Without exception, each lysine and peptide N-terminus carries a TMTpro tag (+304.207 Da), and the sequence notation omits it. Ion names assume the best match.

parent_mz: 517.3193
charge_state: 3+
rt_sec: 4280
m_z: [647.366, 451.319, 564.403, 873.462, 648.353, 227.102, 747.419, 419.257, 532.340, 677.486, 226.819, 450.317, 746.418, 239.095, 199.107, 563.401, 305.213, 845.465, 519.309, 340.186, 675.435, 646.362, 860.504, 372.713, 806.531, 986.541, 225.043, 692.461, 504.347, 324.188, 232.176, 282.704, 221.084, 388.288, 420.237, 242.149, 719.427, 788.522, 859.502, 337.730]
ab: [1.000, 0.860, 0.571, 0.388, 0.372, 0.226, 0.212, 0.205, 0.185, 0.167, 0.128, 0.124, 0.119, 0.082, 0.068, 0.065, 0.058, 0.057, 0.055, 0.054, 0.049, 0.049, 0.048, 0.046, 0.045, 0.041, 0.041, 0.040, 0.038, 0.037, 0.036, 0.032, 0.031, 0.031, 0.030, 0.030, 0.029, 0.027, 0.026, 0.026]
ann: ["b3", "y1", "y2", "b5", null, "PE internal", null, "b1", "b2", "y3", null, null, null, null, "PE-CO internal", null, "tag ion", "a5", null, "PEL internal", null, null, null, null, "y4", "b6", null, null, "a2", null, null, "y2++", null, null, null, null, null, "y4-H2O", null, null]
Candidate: NLDPELLK
Est. probability: 99%
Lower-ranked matches: n/a
Formula: C58[13C]14H122N12[15N]4O20; Error: -0.8 ppm; Share of listed intensity explained: 70%; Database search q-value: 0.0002; Precursor neutral mass: 1548.936 Da; Residues whose order the peaks leave open: none

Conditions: The proteins had been digested by trypsin. The measurements were made on Orbitrap Fusion Lumos.